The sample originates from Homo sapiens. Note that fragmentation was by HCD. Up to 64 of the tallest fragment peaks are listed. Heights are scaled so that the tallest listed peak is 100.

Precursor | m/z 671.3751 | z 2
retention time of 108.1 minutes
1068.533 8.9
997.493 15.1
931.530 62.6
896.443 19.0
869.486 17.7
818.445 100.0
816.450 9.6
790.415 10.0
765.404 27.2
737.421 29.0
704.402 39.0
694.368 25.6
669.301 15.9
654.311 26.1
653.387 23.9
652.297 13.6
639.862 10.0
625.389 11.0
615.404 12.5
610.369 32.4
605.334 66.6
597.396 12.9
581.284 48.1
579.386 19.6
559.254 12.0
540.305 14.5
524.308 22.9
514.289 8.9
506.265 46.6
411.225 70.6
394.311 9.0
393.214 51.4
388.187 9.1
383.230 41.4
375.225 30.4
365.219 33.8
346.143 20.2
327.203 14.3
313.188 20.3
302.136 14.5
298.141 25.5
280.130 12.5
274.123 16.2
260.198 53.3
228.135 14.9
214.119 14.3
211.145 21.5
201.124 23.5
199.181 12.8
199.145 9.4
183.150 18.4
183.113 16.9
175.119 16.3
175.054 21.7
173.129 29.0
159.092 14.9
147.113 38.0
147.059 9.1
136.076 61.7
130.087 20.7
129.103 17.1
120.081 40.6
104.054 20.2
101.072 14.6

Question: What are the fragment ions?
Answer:
ion	m/z
y1 +K	147.113
y2 +L	260.198
y3 +D	375.225
y4 +M	506.265
y5 +V	605.334
y6 +V	704.402
y7 +N	818.445
y8 +L	931.530
b3 +(pyro)-QVS	298.141
b4 +L	411.225
b5 +L	524.308
b7 +NV	737.421
y1-18	129.103
y1-17	130.087
b3-18	280.130
b4-18	393.214
a2	183.113
a4	383.230
int SL-28	173.129
int VV	199.145
int SL	201.124
int NV	214.119
int LN	228.135
int NVV	313.188
int LNV	327.203
int VMD	346.143
Imm-Q	101.072
Imm-M	104.054

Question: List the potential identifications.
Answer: (pyro)-QVSLLNVVMDLK
Reliability: near certain, 99%
Probably mixed in: SDVLVVVVSMLSTAPQPIR (3+), giving y1 175.119, b3 302.136, b5 514.289, y5 610.369, y8 869.486